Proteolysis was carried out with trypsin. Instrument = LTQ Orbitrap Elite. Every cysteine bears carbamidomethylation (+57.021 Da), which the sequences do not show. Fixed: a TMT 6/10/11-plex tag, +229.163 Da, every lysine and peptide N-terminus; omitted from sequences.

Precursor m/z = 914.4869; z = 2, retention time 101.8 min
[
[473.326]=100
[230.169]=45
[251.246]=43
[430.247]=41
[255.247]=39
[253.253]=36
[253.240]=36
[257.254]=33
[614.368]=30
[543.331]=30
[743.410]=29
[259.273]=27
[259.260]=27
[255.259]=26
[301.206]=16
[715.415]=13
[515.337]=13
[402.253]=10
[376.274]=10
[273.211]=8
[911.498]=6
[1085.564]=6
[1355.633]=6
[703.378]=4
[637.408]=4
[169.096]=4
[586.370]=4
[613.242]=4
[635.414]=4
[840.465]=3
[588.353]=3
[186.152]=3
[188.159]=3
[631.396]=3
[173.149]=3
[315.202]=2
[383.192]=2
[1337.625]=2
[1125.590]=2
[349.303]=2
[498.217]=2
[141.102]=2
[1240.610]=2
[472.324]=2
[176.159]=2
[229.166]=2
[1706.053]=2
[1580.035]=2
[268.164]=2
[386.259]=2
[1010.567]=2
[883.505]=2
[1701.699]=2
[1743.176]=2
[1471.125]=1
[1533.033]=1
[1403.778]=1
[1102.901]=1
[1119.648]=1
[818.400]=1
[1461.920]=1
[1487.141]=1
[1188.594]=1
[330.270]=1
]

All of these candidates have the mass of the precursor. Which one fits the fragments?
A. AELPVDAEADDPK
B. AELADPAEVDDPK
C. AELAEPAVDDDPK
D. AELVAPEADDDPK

Answer C: AELAEPAVDDDPK.

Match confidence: 99%
Fragment assignments: internal PA-CO 141.102 | internal PA 169.096 | cleaved tag 230.169 | internal PAV 268.164 | a1 273.211 | b1 301.206 | y1 376.274 | internal PAVD 383.192 | a2 402.253 | b2 430.247 | y2 473.326 | internal PAVDD 498.217 | a3 515.337 | b3 543.331 | a4 586.370 | y3 588.353 | internal PAVDDD 613.242 | b4 614.368 | y4 703.378 | a5 715.415 | b5 743.410 | y5 818.400 | b6 840.465 | a7 883.505 | b7 911.498 | b8 1010.567 | y8 1085.564 | b9 1125.590 | b10 1240.610 | b11-H2O 1337.625